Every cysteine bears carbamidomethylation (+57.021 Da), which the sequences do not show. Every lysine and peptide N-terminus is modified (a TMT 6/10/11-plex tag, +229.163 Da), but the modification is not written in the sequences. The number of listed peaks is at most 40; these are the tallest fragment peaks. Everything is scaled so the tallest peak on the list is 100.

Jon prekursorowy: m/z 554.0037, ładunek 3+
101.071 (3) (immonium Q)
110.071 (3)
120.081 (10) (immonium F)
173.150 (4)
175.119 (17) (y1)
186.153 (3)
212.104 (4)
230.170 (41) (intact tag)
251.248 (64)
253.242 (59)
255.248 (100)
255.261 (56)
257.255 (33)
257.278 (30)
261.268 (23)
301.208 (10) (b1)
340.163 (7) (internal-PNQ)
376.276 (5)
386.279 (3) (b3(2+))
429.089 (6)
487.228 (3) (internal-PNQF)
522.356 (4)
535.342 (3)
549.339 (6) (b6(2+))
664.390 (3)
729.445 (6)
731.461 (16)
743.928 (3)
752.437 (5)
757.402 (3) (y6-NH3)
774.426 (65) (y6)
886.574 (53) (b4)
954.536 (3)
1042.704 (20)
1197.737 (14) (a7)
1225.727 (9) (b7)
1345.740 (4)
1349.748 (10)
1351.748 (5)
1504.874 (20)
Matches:
1. ALKDPNQFIR (prob. 0.99)
Modified residues: only the fixed ones; Calculated monoisotopic mass: 1658.9874 Da; Mass error: +1.1 ppm; Explained intensity: 33%; Cleavages seen: 6 of 9; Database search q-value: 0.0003; Protein: AP-3 complex subunit beta (A0A3Q2CYV7); Location: 142-151; Precursor neutral mass: 1658.989 Da; Order not shown by the fragments: L2-K3, P5-N6, F8-I9

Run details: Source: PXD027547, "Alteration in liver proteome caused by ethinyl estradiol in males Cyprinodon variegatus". The sample was sourced from Cyprinodon variegatus. The enzyme used for digestion was trypsin. For these measurements the instrument was LTQ Orbitrap Elite.